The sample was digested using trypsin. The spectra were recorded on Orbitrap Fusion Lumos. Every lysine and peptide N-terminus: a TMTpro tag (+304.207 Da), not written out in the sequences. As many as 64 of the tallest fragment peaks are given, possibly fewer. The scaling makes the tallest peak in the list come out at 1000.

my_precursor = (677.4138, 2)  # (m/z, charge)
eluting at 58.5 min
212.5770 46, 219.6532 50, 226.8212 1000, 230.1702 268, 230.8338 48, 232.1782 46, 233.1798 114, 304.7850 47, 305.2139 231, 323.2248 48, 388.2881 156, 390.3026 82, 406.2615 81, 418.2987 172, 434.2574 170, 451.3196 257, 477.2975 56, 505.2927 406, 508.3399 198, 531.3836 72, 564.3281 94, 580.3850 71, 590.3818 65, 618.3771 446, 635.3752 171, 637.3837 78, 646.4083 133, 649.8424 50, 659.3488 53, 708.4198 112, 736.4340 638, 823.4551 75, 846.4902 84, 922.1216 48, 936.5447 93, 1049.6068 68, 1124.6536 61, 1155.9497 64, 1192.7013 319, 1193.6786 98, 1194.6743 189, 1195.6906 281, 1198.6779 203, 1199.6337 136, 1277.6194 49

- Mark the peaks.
  451.3196 [y1]; 508.3399 [y2]; 637.3837 [y3]; 708.4198 [y4]; 823.4551 [y5]; 418.2987 [b1]; 531.3836 [b2]; 646.4083 [b3]; 846.4902 [b5]; 390.3026 [a1]; 305.2139 [cleaved tag]

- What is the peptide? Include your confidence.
  LIN(deam)AEGK
Confidence: firm, 98%
Also possible: -

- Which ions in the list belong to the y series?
  y1, y2, y3, y4 and y5.